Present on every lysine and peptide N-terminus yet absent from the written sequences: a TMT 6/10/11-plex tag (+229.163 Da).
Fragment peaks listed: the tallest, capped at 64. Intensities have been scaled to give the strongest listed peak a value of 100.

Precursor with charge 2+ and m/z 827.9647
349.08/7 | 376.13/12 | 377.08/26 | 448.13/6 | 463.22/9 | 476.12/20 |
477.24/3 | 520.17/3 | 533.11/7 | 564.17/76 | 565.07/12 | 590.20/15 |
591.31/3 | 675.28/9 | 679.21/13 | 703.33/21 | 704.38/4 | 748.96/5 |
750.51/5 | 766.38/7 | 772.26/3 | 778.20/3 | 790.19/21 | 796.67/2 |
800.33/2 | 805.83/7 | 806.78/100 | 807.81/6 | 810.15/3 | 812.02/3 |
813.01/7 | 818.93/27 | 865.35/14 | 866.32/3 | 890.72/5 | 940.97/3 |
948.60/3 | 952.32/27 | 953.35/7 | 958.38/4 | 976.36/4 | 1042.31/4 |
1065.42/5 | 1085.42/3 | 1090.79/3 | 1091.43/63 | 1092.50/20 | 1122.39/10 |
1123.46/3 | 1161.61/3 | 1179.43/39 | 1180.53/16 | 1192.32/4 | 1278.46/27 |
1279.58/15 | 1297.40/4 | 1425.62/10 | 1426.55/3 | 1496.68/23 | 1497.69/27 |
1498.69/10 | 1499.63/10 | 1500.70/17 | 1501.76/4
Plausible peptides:
1) FVGGLSWDTSK (99%)
Molecular formula: C71[13C]8H121N15[15N]2O21 | Theoretical neutral mass: 1653.9132 Da | Protein: Heterogeneous nuclear ribonucleoprotein A/B (HNRNPAB, Q99729) | Location: 72-82 | Peptide ends: one end was not made by the enzyme
Annotation:
- 349.08: a1
- 376.13: y1
- 377.08: b1
- 448.13: a2
- 463.22: y2
- 476.12: b2
- 477.24: b2 iso1
- 564.17: y3
- 565.07: y3 iso1
- 590.20: b4
- 591.31: b4 iso1
- 675.28: a5
- 679.21: y4
- 703.33: b5
- 704.38: b5 iso1
- 772.26: b6-H2O
- 790.19: b6
- 818.93: precursor-H2O(2+)
- 865.35: y5
- 866.32: y5 iso1
- 952.32: y6
- 953.35: y6 iso1
- 958.38: b7-H2O
- 976.36: b7
- 1065.42: y7
- 1091.43: b8
- 1092.50: b8 iso1
- 1122.39: y8
- 1123.46: y8 iso1
- 1179.43: y9
- 1180.53: y9 iso1
- 1192.32: b9
- 1278.46: y10

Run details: This one is from Homo sapiens. Recorded for this sample: strain: WM3918; material: melanoma cells; genotype: CRKL overexpression; extract: anti-V5 immunoprecipitation; multiplexed groups: V5-tagged CRKL bait (6 replicates) and untagged CRKL control (5 replicates). The protease here was trypsin. Peptides were fragmented with CID and the spectra were recorded on Orbitrap Fusion Lumos. Low-resolution MS/MS; allow 0.5 m/z on fragment masses.